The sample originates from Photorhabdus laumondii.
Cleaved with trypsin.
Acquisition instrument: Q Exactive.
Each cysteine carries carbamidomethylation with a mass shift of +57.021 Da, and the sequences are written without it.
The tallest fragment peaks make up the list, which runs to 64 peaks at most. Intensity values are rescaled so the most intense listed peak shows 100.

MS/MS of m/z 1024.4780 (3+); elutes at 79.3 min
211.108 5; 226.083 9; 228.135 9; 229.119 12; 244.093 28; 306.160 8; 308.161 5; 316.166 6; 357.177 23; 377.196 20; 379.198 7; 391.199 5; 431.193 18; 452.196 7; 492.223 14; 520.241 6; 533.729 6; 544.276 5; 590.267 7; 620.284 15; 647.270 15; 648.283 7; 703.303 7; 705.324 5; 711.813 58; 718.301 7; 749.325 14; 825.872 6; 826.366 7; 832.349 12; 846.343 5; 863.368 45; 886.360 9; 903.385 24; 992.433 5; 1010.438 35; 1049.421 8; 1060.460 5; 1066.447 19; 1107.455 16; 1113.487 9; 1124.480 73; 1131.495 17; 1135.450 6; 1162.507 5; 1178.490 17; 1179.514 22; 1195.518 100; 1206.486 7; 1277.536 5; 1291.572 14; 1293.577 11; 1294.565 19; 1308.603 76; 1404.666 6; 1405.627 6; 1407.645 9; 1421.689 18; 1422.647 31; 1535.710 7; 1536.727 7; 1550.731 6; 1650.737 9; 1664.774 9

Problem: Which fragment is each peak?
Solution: y2 306.16 | y3 377.20 | y4 492.22 | y5 620.28 | y6 749.33 | y7 863.37 | y8 1010.44 | y9 1124.48 | y10 1195.52 | y11 1308.60 | y12 1421.69 | y13 1550.73 | y14 1664.77 | b2 229.12 | b5 544.28 | b10 1060.46 | b11 1131.50 | b12 1294.57 | b13 1407.65 | b15 1650.74 | y7-NH3 846.34 | y8-H2O 992.43 | y9-NH3 1107.46 | y10-NH3 1178.49 | y11-NH3 1291.57 | y12-NH3 1404.67 | b2-H2O 211.11 | b3-H2O 308.16 | b4-H2O 379.20 | b11-H2O 1113.49 | b12-NH3 1277.54 | NE-H2O internal 226.08 | LN internal 228.14 | NE internal 244.09 | PAF internal 316.17 | LNE internal 357.18 | YLN internal 391.20 | PAFD internal 431.19 | YLNE internal 520.24 | PAFDTD internal 647.27 | PAFDTD internal iso1 648.28

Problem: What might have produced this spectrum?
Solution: EVPAFDTDANAYLNEIIANFNEQDAMR (99%)

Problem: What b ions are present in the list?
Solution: b2, b5, b10, b11, b12, b13 and b15.

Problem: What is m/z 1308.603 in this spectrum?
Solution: The peak at m/z 1308.603 comes from y11, that is, the last 11 residues (IANFNEQDAMR), charge 1+.